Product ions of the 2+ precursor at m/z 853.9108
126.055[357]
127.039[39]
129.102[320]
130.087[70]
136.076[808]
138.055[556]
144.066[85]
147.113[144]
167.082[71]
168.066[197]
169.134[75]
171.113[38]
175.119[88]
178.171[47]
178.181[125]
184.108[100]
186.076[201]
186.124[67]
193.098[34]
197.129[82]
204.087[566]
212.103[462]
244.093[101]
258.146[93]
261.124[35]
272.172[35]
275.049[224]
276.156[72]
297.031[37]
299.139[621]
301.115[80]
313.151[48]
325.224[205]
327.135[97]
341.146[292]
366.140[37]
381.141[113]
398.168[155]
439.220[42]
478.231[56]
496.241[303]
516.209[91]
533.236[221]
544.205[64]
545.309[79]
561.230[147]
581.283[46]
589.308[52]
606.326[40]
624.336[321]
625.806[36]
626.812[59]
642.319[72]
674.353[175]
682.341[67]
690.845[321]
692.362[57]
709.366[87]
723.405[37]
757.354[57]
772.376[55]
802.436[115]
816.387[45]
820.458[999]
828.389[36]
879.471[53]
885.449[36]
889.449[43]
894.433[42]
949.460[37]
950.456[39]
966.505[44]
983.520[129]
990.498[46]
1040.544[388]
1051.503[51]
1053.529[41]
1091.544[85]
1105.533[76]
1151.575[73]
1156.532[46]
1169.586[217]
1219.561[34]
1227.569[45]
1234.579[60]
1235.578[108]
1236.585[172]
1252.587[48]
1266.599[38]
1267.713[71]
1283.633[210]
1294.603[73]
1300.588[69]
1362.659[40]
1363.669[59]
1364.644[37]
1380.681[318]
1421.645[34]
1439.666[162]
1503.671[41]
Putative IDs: {"YYPNEGYPVKGYEK": 0.99}
PTMs: none
Formula: C81H111N17O24
Calculated monoisotopic mass: 1705.7988 Da
Mass error: +4.8 ppm
Matched intensity: 59%
Bonds covered: 13 of 13
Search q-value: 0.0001
Measured neutral mass: 1705.807 Da
Order taken from the database: none
Identified fragments:
y1-H2O: 129.102
y1-NH3: 130.087
immonium Y: 136.076
y1: 147.113
internal PV-CO: 169.134
internal PN-CO: 184.108
internal KG: 186.124
internal PV: 197.129
internal PN: 212.103
internal NE: 244.093
y2-H2O: 258.146
internal YP: 261.124
y2: 276.156
a2: 299.139
internal NEG: 301.115
internal PVK: 325.224
b2: 327.135
internal PNE: 341.146
internal PNEG: 398.168
y3: 439.220
y4-H2O: 478.231
y4: 496.241
internal PVKGY: 545.309
internal PNEGY: 561.230
y5-H2O: 606.326
y5: 624.336
y11++: 642.319
internal PVKGYE: 674.353
y12++: 690.845
y6: 723.405
y13++: 772.376
y7: 820.458
y8: 983.520
y9: 1040.544
y10-H2O: 1151.575
y10: 1169.586
y11-NH3: 1266.599
y11: 1283.633
y12-H2O: 1362.659
y12-H2O 13C: 1363.669
y12: 1380.681

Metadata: Digestion was done with trypsin. The instrument in this experiment was Orbitrap Fusion Lumos; ions were fragmented by HCD.